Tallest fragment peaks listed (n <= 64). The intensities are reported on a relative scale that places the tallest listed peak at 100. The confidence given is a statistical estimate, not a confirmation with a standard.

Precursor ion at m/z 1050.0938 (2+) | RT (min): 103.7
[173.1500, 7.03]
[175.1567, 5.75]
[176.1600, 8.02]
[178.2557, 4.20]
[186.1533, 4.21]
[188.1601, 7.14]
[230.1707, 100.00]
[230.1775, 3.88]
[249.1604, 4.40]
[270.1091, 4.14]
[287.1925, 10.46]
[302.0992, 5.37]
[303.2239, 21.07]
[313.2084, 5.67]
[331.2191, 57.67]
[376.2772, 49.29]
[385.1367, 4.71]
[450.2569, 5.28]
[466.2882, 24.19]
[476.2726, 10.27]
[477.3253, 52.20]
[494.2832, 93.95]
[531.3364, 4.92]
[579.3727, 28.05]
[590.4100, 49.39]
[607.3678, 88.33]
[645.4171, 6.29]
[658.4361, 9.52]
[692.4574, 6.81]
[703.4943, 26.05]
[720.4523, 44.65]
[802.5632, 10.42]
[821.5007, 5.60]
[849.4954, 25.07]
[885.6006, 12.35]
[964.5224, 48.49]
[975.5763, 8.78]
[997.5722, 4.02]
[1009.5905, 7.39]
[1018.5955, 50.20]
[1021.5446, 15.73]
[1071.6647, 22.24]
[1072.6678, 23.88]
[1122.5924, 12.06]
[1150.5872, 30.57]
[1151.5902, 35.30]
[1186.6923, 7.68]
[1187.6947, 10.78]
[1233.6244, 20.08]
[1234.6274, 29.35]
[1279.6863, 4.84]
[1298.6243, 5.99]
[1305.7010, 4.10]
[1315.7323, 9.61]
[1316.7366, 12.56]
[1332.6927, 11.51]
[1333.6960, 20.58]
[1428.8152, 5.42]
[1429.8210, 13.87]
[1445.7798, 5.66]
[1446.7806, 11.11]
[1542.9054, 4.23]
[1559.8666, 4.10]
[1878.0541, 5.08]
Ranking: {"(+229.16)-TYIIEDGEM(+15.99)VILTK(+229.16)": "99%"}
Chemical formula: C89[13C]8H161N17[15N]2O29S; Calculated mass: 2098.1637 Da; Error: +4.4 ppm; Share of listed intensity explained: 81%; Species: Desulfitobacterium hafniense; Observed mass: 2098.173 Da; Stretches of unproven order: none
Fragment ions:
whole tag: 230.1707
int(EDG): 302.0992
a1: 303.2239
b1: 331.2191
y1: 376.2772
a2: 466.2882
b2-H2O: 476.2726
y2: 477.3253
b2: 494.2832
a3: 579.3727
y3: 590.4100
b3: 607.3678
a4: 692.4574
y4: 703.4943
b4: 720.4523
y5: 802.5632
a5: 821.5007
b5: 849.4954
y6-CH4SO: 885.6006
b6: 964.5224
b7: 1021.5446
y8-CH4SO: 1071.6647
y8-CH4SO isotope: 1072.6678
a8: 1122.5924
b8: 1150.5872
b8 isotope: 1151.5902
y9-CH4SO: 1186.6923
y9-CH4SO isotope: 1187.6947
b9-CH4SO: 1233.6244
b9-CH4SO isotope: 1234.6274
y10-CH4SO: 1315.7323
y10-CH4SO isotope: 1316.7366
b10-CH4SO: 1332.6927
y11-CH4SO: 1428.8152
b11-CH4SO: 1445.7798

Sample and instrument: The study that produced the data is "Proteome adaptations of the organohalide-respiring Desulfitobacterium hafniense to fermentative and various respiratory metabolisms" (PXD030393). Taxon: Desulfitobacterium hafniense DCB-2. Conditions of this sample: strain: DCB-2; material: cells; extract: OFF-Gel peptide fraction; fraction: 01. Cleaved with trypsin. Mass spectrometer: Orbitrap Fusion Lumos. Fragmentation method: HCD.